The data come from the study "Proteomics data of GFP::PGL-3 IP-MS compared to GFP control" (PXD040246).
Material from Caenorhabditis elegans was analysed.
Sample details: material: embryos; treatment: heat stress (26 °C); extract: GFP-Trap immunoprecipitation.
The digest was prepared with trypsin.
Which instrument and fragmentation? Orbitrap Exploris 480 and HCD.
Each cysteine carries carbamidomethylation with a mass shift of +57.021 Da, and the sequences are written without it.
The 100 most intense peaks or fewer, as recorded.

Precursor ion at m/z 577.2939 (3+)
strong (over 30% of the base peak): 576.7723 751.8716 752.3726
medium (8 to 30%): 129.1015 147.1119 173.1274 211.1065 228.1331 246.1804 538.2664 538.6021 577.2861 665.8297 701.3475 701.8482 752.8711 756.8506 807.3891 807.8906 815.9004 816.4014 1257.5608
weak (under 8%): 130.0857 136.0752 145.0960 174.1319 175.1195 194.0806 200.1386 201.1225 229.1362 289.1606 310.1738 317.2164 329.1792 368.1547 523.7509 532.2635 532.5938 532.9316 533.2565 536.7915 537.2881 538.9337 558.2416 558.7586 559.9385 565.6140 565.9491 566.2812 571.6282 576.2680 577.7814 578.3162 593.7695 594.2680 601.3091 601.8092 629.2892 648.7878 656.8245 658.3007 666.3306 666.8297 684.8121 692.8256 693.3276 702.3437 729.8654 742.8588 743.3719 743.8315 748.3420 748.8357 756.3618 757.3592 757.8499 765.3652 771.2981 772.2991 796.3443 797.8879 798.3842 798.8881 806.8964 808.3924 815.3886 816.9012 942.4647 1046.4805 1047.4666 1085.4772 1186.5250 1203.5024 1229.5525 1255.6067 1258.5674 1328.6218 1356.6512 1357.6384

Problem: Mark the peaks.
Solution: 751.87 y(14)++; 752.37 y(14)++ isotope; 228.13 b(2); 752.87 y(14)++ 2nd isotope; 807.39 y(15)-NH3++; 147.11 y(1); 701.35 y(13)++; 815.90 y(15)++; 807.89 y(15)-NH3++ isotope; 211.11 b(2)-NH3; 129.10 y(1)-H2O; 701.85 y(13)++ isotope; 816.40 y(15)++ isotope; 246.18 y(2); 665.83 y(12)++; 536.79 y(10)++; 601.31 y(11)++; 130.09 y(1)-NH3; 808.39 y(15)-NH3++ 2nd isotope; 806.90 y(15)-H2O++; 816.90 y(15)++ 2nd isotope; 666.33 y(12)++ isotope; 317.22 y(3); 200.14 a(2); 537.29 y(10)++ isotope; 601.81 y(11)++ isotope; 942.46 y(9)-NH3; 702.34 y(13)++ 2nd isotope; 666.83 y(12)++ 2nd isotope; 658.30 b(6); 656.82 y(12)-H2O++; 229.14 b(2) isotope; 329.18 b(3)

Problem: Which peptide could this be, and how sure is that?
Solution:
- VQTAEEIRDEGNAAVK, probability 99%

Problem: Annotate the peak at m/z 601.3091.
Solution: m/z 601.3091: y(11)++, the last 11 residues (EIRDEGNAAVK), charge 2+.